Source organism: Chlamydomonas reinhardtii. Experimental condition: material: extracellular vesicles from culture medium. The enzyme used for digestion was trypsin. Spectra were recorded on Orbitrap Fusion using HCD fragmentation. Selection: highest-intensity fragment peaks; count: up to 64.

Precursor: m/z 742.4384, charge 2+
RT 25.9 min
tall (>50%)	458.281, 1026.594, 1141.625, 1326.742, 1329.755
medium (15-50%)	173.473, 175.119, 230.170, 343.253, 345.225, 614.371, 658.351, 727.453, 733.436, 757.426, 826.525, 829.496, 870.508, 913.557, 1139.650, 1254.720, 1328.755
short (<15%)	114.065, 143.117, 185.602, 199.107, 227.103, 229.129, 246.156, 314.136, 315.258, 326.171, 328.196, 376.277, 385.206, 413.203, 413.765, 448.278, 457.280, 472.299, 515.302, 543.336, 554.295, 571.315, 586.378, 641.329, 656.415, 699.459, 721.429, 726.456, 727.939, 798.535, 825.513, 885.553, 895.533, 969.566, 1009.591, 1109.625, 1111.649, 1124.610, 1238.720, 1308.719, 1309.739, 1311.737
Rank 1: (+229.16)-LDGVLVSPEVAR
ID confidence: 99%
Chemical formula: C63[13C]4H115N16[15N]O20
Cleavages seen: 10 of 11
Protein: FAS1 domain-containing protein (CHLRE_06g278170v5, A0A2K3DP33)
Observed mass: 1482.862 Da
Order not shown by the fragments: P8-E9
Matched peaks: {"y(1)": 175.119, "y(2)": 246.156, "y(3)": 345.225, "y(5)": 571.315, "y(6)": 658.351, "y(7)": 757.426, "y(8)": 870.508, "y(9)": 969.566, "y(10)": 1026.594, "y(11)": 1141.625, "b(1)": 343.253, "b(2)": 458.281, "b(3)": 515.302, "b(4)": 614.371, "b(5)": 727.453, "b(6)": 826.525, "b(7)": 913.557, "b(9)": 1139.650, "b(10)": 1238.720, "y(2)-NH3": 229.129, "y(3)-NH3": 328.196, "y(5)-NH3": 554.295, "y(6)-NH3": 641.329, "a(1)": 315.258, "a(4)": 586.378, "a(5)": 699.459, "a(9)": 1111.649, "precursor-H2O(2+)": 733.436, "PE-CO internal": 199.107, "PE internal": 227.103, "SPE internal": 314.136, "PEV internal": 326.171, "DGVL internal": 385.206, "VSPE internal": 413.203, "intact tag": 230.170}